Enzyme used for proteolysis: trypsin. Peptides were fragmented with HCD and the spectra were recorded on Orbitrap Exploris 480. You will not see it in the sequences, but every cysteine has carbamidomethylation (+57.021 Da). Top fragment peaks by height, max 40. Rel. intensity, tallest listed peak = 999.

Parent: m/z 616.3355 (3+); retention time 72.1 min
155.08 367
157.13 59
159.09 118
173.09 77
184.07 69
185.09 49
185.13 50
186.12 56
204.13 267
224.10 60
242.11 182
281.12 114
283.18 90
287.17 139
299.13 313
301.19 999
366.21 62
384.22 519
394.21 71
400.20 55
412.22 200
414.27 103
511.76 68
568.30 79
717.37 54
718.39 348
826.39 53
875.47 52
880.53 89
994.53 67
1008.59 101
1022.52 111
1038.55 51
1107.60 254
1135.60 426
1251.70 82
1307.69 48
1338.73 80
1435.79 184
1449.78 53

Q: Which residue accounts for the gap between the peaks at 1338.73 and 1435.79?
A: Observed 97.06, residue mass 97.05, matched to proline (P).

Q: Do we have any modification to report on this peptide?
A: No, none.

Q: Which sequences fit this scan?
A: PGSGLPSGWQNRPVLPGK (0.99)

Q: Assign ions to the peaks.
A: [(204.13, "y2"), (301.19, "y3"), (414.27, "y4"), (880.53, "y8"), (1008.59, "y9"), (1251.70, "y11"), (1338.73, "y12"), (1435.79, "y13"), (718.39, "y13^2+"), (875.47, "y17^2+"), (155.08, "b2"), (242.11, "b3"), (299.13, "b4"), (412.22, "b5"), (717.37, "b14^2+"), (186.12, "y2-18"), (283.18, "y3-18"), (224.10, "b3-18"), (281.12, "b4-18"), (394.21, "b5-18"), (384.22, "a5"), (185.09, "int(PS)"), (159.09, "imm W")]

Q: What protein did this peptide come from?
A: DUF3047 domain-containing protein (Rmet_5933, Q1LAN4), residues 43 to 60.

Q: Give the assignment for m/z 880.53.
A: m/z 880.53 represents y8, namely the last 8 residues (NRPVLPGK), charge 1+.

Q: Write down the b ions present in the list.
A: b2, b3, b4, b5 and b14.